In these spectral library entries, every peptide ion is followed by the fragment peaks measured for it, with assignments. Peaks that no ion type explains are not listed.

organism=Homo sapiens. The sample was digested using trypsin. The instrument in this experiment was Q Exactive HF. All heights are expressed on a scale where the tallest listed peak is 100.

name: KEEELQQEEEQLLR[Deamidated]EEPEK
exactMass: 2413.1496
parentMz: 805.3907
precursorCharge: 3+
peakList:
  227.103: 12  # internal EP
  240.098: 22  # internal QE-H2O
  240.134: 10  # b2-H2O
  241.081: 29  # internal EE-H2O
  242.149: 13  # internal LQ
  258.108: 25  # internal QE
  258.144: 9  # b2
  259.090: 21  # internal EE
  369.139: 16  # internal QEE-H2O
  373.208: 100  # y3
  387.150: 11  # internal QEE
  484.239: 19  # y4-H2O
  502.251: 30  # y4
  507.740: 11  # b8++
  516.234: 17  # b4
  572.262: 11  # b9++
  613.284: 15  # y5-H2O
  629.314: 39  # b5
  631.293: 62  # y5
  636.781: 16  # b10++
  700.812: 20  # b11++
  740.340: 13  # b6-NH3
  757.366: 62  # b6
  771.351: 40  # y6-NH3
  788.380: 39  # y6
  868.399: 10  # b7-NH3
  884.437: 44  # y7-NH3
  885.435: 50  # b7
  901.460: 41  # y7
  997.517: 21  # y8-NH3
  1125.568: 11  # y9-NH3
  1142.603: 9  # y9
  1143.506: 25  # b9
  1272.559: 28  # b10
  1400.616: 26  # b11
  1513.705: 11  # b12
Probability correct: 90%

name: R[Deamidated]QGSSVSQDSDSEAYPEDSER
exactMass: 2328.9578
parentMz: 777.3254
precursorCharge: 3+
peakList:
  175.119: 11  # y1
  199.072: 7  # internal SE-H2O
  203.066: 4  # internal DS
  216.098: 5  # internal SQ
  217.082: 5  # internal SE
  244.093: 3  # internal QD
  269.124: 4  # b2-NH3
  286.150: 3  # b2
  288.119: 4  # internal SEA
  331.125: 6  # internal SQD
  366.662: 30  # y6++
  391.191: 9  # y3
  430.204: 3  # b4
  448.192: 6  # y7++
  506.222: 7  # y4
  517.232: 5  # b5
  598.296: 3  # b6-H2O
  599.279: 7  # b6-NH3
  616.305: 9  # b6
  618.255: 3  # b12++
  635.264: 7  # y5
  686.315: 3  # b7-NH3
  715.287: 3  # y6-NH3
  732.316: 100  # y6
  814.369: 3  # b8-NH3
  831.403: 2  # b8
  877.370: 3  # y7-H2O
  895.379: 33  # y7
  929.400: 3  # b9-NH3
  946.424: 3  # b9
  966.416: 27  # y8
  1095.460: 7  # y9
  1131.456: 4  # b11-NH3
  1148.476: 3  # b11
  1182.496: 8  # y10
  1297.512: 4  # y11
  1384.546: 3  # y12
  1418.569: 3  # b14-NH3
Probability correct: 99%

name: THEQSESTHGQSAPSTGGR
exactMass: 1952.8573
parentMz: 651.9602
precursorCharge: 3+
peakList:
  158.093: 6  # y1-NH3
  167.093: 22  # internal HG-CO
  175.119: 14  # y1
  186.087: 9  # internal GQ
  195.088: 47  # internal HG
  211.119: 15  # a2
  221.104: 8  # b2-H2O
  239.114: 100  # b2
  267.108: 7  # internal HE
  350.144: 5  # b3-H2O
  368.155: 18  # b3
  477.240: 5  # y5
  496.219: 6  # b4
  527.755: 4  # y11++
  557.264: 4  # y6-NH3
  574.297: 45  # y6
  611.759: 7  # b11++
  645.330: 14  # y7
  712.300: 5  # b6
  729.831: 7  # y15++
  732.367: 29  # y8
  781.309: 8  # b7-H2O
  785.350: 6  # y16-NH3++
  799.326: 4  # b7
  849.385: 6  # y17-H2O++
  858.382: 16  # y17++
  860.423: 9  # y9
  882.357: 8  # b8-H2O
  900.383: 7  # b8
  917.448: 39  # y10
  1054.503: 8  # y11
  1242.578: 4  # y13
Probability correct: 99%